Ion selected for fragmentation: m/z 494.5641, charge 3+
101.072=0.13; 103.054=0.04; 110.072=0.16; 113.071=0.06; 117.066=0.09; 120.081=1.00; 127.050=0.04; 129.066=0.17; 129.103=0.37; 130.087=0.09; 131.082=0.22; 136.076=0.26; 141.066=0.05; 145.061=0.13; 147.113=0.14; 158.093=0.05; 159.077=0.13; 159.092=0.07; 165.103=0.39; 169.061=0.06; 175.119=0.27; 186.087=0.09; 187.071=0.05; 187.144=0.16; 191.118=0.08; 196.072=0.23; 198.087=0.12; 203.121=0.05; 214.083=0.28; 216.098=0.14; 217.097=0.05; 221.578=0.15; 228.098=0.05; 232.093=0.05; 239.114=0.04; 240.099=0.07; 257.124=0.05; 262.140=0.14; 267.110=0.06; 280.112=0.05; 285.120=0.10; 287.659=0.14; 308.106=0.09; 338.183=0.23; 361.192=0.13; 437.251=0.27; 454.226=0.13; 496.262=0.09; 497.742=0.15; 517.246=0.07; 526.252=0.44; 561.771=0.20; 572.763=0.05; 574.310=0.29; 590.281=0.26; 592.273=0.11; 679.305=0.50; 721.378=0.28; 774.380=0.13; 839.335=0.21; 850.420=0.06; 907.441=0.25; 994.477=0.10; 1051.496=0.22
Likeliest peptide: GSSAGAGSGEFHVYR
Certainty: secure
Mods: none; Elemental formula: C63H92N20O22; Mass error: +0.7 ppm; Backbone bonds with an ion: 13 of 14; Observed mass: 1480.670 Da; Order taken from the database: G1-S2
Peak identities: AG-CO internal (101.072), immonium H (110.072), a2+ (117.066), immonium F (120.081), b2-H2O+ (127.050), AG internal (129.066), SA-CO internal (131.082), immonium Y (136.076), SA-H2O internal (141.066), b2+ (145.061), y1-NH3+ (158.093), SA internal (159.077), GE-H2O internal (169.061), y1+ (175.119), GAG internal (186.087), GE internal (187.071), SAG-H2O internal (198.087), b3-H2O+ (214.083), SAG internal (216.098), b3+ (232.093), AGAG internal (257.124), b4-H2O+ (285.120), y4++ (287.659), y2+ (338.183), y5++ (361.192), y3+ (437.251), y7++ (454.226), y8++ (497.742), y9-H2O++ (517.246), y9++ (526.252), y10++ (561.771), y4+ (574.310), y11++ (590.281), y5+ (721.378), y6+ (850.420), y7+ (907.441), y8+ (994.477), y9+ (1051.496)

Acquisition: The sample material stems from Homo sapiens. Sample conditions: material: bladder tissue; method: LC-MS/MS, Q Exactive HF. Precursor fragmentation: HCD.